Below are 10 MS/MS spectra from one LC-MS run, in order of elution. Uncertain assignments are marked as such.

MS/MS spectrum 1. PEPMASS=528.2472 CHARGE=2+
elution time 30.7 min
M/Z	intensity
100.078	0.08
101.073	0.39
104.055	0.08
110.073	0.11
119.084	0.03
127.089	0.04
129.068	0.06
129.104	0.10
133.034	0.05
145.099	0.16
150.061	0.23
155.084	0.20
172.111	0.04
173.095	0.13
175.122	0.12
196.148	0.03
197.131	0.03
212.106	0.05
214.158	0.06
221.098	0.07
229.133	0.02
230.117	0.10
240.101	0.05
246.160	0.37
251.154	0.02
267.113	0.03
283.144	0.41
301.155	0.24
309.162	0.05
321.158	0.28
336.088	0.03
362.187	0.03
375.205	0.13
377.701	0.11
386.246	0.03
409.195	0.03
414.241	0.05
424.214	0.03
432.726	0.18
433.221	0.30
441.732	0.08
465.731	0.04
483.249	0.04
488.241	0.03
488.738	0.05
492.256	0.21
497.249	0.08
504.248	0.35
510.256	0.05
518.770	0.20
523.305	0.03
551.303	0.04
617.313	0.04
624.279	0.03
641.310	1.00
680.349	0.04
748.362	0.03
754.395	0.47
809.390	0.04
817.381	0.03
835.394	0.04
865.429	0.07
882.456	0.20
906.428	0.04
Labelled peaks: 101.073: immonium Q | 104.055: immonium M | 150.061: y1 | 221.098: y2 | 309.162: b5^2 | 409.195: b7-H2O^2 | 617.313: b5 | 748.362: b6 | 817.381: b7-H2O | 835.394: b7 | 906.428: b8
Peptide matches:
1. KVNQM[Oxidation]MSAM (confidence 0.55)

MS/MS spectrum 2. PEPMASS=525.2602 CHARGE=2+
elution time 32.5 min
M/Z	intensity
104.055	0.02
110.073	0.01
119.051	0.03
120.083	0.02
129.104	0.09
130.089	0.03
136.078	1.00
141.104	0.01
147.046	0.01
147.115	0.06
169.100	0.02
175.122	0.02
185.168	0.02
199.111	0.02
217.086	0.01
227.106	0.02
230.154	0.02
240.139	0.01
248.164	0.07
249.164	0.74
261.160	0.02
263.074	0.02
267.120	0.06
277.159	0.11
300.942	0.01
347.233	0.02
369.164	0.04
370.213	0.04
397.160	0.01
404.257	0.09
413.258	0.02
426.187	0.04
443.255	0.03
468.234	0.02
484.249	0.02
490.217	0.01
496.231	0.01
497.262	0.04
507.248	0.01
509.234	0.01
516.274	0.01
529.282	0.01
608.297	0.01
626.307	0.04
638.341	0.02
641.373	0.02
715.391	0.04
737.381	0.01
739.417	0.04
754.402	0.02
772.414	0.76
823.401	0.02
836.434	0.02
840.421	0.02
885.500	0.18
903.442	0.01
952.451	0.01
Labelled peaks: 120.083: immonium F | 129.104: y1-H2O | 130.089: y1-NH3 | 147.115: y1 | 199.111: a2 | 227.106: b2 | 261.160: y2 | 823.401: y7 | 952.451: y8
Peptide matches:
1. PEDFKGDNK (confidence 0.35)

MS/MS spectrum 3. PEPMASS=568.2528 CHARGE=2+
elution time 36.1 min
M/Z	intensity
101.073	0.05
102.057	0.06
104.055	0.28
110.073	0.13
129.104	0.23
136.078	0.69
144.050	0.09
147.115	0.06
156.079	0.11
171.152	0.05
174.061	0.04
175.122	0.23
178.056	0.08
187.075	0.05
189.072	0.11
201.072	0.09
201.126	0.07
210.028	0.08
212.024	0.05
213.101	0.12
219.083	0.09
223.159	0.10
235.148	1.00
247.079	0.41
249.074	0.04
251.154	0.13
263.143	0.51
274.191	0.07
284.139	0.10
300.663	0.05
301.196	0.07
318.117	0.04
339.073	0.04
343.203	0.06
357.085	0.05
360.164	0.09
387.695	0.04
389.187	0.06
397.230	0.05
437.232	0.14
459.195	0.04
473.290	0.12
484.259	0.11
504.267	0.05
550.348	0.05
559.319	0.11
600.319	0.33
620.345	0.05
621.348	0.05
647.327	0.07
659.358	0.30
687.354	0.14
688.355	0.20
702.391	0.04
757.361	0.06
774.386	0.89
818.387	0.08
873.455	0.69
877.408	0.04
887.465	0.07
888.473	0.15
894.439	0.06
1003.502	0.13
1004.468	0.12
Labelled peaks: 102.057: immonium E | 104.055: immonium M | 110.073: immonium H | 136.078: immonium Y | 156.079: y1 | 189.072: b2 | 213.101: y2 | 284.139: y3 | 318.117: b3 | 484.259: y5 | 647.327: y6 | 818.387: y8
Peptide matches:
1. MGEGNYSLAGH (confidence 0.90)
Modified residues: none
Calculated mass: 1134.4764 Da
Order not fixed by the main ion series: M1-G2, G4-N5, S7-L8

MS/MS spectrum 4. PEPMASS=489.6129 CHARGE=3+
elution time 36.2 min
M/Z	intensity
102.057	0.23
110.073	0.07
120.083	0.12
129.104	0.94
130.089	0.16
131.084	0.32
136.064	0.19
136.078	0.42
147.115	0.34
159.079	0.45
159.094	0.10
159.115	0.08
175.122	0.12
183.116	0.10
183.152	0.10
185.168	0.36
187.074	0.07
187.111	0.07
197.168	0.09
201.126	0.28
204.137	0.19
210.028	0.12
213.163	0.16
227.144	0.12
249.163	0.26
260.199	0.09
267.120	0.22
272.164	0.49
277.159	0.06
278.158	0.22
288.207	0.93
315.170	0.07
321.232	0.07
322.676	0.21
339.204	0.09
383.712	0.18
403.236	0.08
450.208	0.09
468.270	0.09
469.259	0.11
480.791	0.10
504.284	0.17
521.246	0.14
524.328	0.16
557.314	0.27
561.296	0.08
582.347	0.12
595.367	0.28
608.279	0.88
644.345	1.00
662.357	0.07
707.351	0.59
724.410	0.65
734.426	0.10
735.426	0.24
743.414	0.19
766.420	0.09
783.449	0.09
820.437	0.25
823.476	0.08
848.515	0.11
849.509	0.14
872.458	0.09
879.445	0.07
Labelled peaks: 102.057: immonium E | 175.122: y1 | 288.207: y2 | 321.232: b3-H2O | 322.676: y6^2 | 403.236: y3 | 504.284: y4 | 524.328: b5 | 557.314: y5-H2O | 595.367: b6 | 644.345: y6 | 724.410: b7 | 743.414: y7 | 823.476: b8 | 872.458: y8
Peptide matches:
1. KPLQGAEVS[Dehydrated]ATDLR (confidence 0.50)
2. KPLQGAEVSAT[Dehydrated]DLR (confidence 0.25)
The site of the modification is ambiguous.

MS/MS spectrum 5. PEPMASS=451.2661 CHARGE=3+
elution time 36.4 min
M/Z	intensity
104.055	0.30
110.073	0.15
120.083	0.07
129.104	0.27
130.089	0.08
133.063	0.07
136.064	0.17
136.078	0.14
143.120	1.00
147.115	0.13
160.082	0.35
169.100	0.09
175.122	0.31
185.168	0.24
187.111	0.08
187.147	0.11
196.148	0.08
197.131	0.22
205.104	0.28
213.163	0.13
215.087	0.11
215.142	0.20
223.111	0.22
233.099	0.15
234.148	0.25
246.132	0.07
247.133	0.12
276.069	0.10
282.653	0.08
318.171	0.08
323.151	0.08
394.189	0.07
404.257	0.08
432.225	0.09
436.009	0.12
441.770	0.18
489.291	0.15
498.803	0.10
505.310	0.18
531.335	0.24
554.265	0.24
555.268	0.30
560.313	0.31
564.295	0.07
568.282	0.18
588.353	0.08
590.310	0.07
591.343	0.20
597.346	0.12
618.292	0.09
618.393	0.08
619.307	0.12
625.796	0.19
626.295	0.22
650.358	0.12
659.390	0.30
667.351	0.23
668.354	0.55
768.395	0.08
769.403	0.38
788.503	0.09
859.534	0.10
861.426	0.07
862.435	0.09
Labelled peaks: 110.073: immonium H | 129.104: y1-H2O | 130.089: y1-NH3 | 143.120: a1 | 147.115: y1 | 234.148: y2 | 247.133: b5^2 | 282.653: b6^2 | 318.171: b7^2 | 323.151: internal-GGAH | 404.257: y4 | 498.803: y10^2 | 505.310: y5 | 564.295: b6 | 591.343: y13^2 | 618.393: y6 | 788.503: y8 | 859.534: y9
Peptide matches:
1. [Carbamidomethyl]-LGGAHAAVITAVSK (confidence 0.70)

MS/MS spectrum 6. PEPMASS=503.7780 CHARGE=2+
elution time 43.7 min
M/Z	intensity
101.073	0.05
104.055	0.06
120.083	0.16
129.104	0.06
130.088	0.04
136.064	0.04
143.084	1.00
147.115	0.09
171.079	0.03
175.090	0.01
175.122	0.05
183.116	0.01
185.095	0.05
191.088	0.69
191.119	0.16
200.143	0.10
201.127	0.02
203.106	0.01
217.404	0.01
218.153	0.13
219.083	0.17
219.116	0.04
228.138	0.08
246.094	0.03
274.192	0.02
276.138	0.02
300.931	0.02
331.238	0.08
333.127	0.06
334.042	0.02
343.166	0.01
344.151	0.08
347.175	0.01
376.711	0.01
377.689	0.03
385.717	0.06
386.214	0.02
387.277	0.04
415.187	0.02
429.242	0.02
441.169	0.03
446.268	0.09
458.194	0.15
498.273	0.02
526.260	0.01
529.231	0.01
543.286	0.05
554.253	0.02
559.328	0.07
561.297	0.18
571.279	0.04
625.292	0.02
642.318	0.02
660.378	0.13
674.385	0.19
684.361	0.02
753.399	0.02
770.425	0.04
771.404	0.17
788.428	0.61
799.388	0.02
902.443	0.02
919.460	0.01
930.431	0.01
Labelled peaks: 101.073: immonium Q | 120.083: immonium F | 175.122: y1 | 191.119: a2 | 219.116: b2 | 274.192: y2 | 347.175: b3 | 385.717: y7-H2O^2 | 386.214: y7-NH3^2 | 387.277: y3 | 559.328: y5 | 660.378: y6 | 770.425: y7-H2O | 771.404: y7-NH3
Peptide matches:
1. AFQTGDIVR (confidence 0.90)
Modified residues: none
Calculated mass: 1005.5243 Da
From protein: Pyruvate kinase (pyk, A0A1D2LXA8)
Organism: Brochothrix thermosphacta
Order not fixed by the main ion series: A1-F2, G5-D6

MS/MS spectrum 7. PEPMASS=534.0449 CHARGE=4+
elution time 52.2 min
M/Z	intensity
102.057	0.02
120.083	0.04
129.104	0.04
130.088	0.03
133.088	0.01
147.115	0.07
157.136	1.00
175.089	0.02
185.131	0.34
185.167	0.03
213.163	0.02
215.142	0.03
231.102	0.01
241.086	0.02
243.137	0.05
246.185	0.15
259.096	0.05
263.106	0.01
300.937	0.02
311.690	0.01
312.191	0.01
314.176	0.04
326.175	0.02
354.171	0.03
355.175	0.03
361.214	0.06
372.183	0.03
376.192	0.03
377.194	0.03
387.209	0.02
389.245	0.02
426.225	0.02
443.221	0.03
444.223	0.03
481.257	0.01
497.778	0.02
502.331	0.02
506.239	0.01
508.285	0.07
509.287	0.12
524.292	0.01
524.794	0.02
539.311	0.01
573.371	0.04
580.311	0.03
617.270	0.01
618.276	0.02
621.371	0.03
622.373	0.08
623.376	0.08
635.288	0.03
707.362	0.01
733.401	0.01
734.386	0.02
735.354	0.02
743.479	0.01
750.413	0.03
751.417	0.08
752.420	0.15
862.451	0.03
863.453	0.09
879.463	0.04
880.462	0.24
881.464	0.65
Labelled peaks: 102.057: immonium E | 120.083: immonium F | 185.167: a2 | 213.163: b2 | 387.209: y11^3 | 426.225: y4 | 481.257: y9^2 | 539.311: y5 | 580.311: y11^2 | 707.362: y14-H2O^2
Peptide matches:
1. VLIEFVSANPTGDLHLGHGR with an M+1 precursor (confidence 0.50)

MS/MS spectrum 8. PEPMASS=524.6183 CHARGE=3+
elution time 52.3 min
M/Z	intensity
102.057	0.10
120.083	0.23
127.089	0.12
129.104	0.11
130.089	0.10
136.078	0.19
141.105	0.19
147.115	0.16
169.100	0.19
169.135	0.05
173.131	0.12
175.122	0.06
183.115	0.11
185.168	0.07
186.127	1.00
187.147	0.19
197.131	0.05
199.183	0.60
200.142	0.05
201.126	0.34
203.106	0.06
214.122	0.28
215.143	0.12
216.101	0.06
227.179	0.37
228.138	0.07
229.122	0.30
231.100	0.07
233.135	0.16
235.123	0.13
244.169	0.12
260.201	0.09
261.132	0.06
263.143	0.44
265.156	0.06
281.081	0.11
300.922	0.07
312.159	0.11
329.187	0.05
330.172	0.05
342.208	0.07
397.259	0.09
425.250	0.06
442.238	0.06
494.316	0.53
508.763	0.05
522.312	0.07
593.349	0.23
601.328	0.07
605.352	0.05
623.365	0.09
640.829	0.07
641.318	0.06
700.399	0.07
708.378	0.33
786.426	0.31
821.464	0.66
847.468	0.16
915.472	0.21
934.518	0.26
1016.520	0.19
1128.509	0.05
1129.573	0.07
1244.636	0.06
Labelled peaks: 102.057: immonium E | 129.104: y1-H2O | 130.089: y1-NH3 | 136.078: immonium Y | 147.115: y1 | 186.127: a2 | 214.122: b2 | 260.201: y2 | 312.159: internal-DLT-H2O | 330.172: internal-DLT | 342.208: internal-IDL | 397.259: y3 | 442.238: b4 | 494.316: y4 | 508.763: y8^2 | 605.352: y5-H2O | 623.365: y5 | 786.426: y6 | 915.472: y7 | 1016.520: y8 | 1244.636: y10
Peptide matches:
1. NVIDLTEYEPHLK with an M+1 precursor (confidence 0.99)
Modified residues: none
Calculated mass: 1569.8039 Da
Order not fixed by the main ion series: N1-V2

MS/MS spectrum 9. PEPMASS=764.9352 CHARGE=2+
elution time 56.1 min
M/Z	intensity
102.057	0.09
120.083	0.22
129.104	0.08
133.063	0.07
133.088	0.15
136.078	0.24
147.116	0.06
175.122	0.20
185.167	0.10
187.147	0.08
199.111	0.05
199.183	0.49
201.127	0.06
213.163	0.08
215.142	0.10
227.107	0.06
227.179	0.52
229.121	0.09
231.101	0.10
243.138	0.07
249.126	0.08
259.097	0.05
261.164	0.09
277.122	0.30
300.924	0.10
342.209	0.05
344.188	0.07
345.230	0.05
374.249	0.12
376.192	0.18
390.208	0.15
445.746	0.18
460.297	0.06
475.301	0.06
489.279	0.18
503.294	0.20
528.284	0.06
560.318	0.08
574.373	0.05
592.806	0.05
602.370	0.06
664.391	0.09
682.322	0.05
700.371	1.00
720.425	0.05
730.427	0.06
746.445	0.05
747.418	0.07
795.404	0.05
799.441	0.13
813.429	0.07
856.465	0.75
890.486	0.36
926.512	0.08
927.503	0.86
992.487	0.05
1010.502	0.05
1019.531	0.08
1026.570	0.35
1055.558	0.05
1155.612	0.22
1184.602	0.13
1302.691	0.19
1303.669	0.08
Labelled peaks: -
Peptide matches: not identified

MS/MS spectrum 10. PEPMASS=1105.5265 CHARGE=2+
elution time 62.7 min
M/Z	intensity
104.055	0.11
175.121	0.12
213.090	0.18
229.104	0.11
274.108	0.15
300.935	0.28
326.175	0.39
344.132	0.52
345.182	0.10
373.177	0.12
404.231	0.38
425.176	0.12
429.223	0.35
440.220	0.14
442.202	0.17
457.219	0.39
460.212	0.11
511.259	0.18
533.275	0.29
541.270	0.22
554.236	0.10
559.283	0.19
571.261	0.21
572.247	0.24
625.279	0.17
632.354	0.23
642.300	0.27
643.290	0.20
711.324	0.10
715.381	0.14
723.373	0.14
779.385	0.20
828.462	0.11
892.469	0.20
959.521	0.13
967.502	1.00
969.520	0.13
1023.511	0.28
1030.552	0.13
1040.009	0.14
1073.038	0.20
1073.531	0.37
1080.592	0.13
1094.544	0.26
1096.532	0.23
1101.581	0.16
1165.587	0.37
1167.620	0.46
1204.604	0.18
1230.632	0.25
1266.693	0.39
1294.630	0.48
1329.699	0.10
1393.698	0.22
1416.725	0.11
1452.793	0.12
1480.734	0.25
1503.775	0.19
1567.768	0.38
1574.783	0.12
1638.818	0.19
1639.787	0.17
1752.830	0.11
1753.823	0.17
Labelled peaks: 104.055: immonium M | 175.121: y1 | 229.104: b2 | 274.108: internal-N[Deamidated]AS | 326.175: internal-PDL | 344.132: b3 | 345.182: internal-ASSV | 404.231: y4 | 429.223: a4 | 457.219: b4 | 533.275: y5 | 554.236: b5-H2O | 572.247: b5 | 625.279: b6-H2O | 643.290: b6 | 715.381: y7-CH4SO | 779.385: y7 | 892.469: y8 | 1023.511: y9 | 1030.552: y10-CH4SO | 1040.009: y20^2 | 1073.531: precursor-CH4SO^2 | 1094.544: y10 | 1101.581: y11-CH4SO | 1165.587: y11 | 1230.632: y12-CH4SO | 1294.630: y12 | 1329.699: y13-CH4SO | 1393.698: y13 | 1480.734: y14 | 1503.775: y15-CH4SO | 1567.768: y15 | 1638.818: y16 | 1753.823: y17
Peptide matches:
1. MPDLN[Deamidated]ASSVEAAMLM[Oxidation]VEGTAR (confidence 0.50)
2. MPDLNASSVEAAMLM[Oxidation]VEGTAR with an M+1 precursor (confidence 0.45)
A deamidated peptide is hard to tell from a heavier isotope of the unmodified one.
From protein: Large ribosomal subunit protein uL11 (rplK, A0A1D2L494)
Organism: Brochothrix thermosphacta

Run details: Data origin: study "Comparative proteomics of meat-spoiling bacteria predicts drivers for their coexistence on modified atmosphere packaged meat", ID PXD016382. Sample details: material: bacterial cells; medium: meat simulation medium; time: exponential growth phase. Protease for the digest: trypsin. The mass spectrometer used was Q Exactive HF-X, with HCD as the fragmentation method.